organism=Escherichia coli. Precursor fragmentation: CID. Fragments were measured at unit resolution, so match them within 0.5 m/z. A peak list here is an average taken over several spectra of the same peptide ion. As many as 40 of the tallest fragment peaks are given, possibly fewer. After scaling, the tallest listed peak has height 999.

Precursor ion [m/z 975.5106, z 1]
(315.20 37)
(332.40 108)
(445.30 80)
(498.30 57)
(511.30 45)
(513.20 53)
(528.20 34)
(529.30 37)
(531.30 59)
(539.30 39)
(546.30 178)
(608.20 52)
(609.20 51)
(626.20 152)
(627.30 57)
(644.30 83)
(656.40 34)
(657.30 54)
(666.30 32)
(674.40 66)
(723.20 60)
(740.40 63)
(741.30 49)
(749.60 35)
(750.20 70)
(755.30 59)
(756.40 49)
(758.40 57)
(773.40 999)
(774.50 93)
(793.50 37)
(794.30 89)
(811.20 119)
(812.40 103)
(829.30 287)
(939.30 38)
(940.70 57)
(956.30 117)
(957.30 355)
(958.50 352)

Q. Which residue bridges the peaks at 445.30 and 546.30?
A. The difference is 101.00, which corresponds to threonine (T), residue mass 101.05.

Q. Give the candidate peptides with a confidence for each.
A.
  SDVQTLNAK | 99%

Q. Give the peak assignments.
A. 773.40 [y7]; 829.30 [b8]; 546.30 [y5]; 626.20 [b6-H2O]; 774.50 [y7 isotope]; 644.30 [b6]; 445.30 [y4]; 674.40 [y6]; 740.40 [b7-H2O]; 627.30 [b6-H2O isotope]; 513.20 [b5-H2O]

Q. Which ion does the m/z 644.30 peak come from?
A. m/z 644.30 is identified as b6, representing the first 6 residues (SDVQTL), charge 1+.

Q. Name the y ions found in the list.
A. y4, y5, y6 and y7.

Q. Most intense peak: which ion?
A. m/z 773.40, ion y7, the last 7 residues (VQTLNAK), charge 1+.